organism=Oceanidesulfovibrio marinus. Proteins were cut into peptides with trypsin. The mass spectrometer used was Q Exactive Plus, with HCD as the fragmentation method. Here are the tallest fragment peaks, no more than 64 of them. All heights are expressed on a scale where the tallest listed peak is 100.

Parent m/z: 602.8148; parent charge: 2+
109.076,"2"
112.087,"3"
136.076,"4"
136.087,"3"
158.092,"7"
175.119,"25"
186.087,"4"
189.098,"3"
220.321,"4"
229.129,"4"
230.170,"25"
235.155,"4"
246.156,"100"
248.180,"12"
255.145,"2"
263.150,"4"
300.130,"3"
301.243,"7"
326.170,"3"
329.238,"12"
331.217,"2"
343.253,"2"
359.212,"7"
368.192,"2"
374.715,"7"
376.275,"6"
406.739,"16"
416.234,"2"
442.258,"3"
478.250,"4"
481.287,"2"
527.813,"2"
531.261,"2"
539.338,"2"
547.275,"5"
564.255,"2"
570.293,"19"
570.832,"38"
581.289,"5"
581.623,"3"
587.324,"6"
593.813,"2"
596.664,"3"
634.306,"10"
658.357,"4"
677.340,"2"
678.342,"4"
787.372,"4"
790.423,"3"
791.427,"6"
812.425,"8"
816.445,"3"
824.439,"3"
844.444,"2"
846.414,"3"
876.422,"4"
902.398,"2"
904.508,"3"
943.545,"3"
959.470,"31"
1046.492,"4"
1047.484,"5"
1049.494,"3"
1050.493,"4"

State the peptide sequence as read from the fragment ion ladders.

The neutral mass is 1203.615 Da for the 2+ precursor at m/z 602.8148.

y ions in order from the C-terminus, measured from water plus a proton (19.018):
y1 175.119: +156.101 = R
y2 246.156: +71.037 = A
y(n) 658.357: +412.201 = residues not identified by this step
y(n) 846.414: +188.057 = perhaps G + M (order unknown)
Last y ion to whole peptide (MH+): 358.21 = E with the terminal +229.16

Take a proton (1.007) as the start and read the b series from the N-terminus:
b1 359.212: +358.205 = E with the terminal +229.16
b2 416.234: +57.022 = G
b3 547.275: +131.041 = M
b4 634.306: +87.031 = S
b6 844.444: +210.138 = perhaps L/I + P (order unknown)
b7 959.470: +115.026 = D
Step from the final b ion to the whole peptide (MH+ - H2O): 227.14 = perhaps A + R, or L/I + N, or Q + V (order unknown)

From these steps alone: [TMT6plex]-EGMS<gap 210.138>DAR.

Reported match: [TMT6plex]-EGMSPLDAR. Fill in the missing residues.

- PL: calculated 210.137, observed 210.138
Peptide mass: 1203.612 Da (calculated).

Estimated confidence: 0.99
Fragment annotation: 175.119 (y1+), 246.156 (y2+), 658.357 (y6+), 846.414 (y8+), 359.212 (b1+), 416.234 (b2+), 547.275 (b3+), 634.306 (b4+), 844.444 (b6+), 959.470 (b7+), 158.092 (y1-NH3+), 229.129 (y2-NH3+), 331.217 (a1+), 816.445 (a6+), 593.813 (p-H2O++), 326.170 (internal PLD), 112.087 (Imm-R-NH3), 230.170 (intact tag)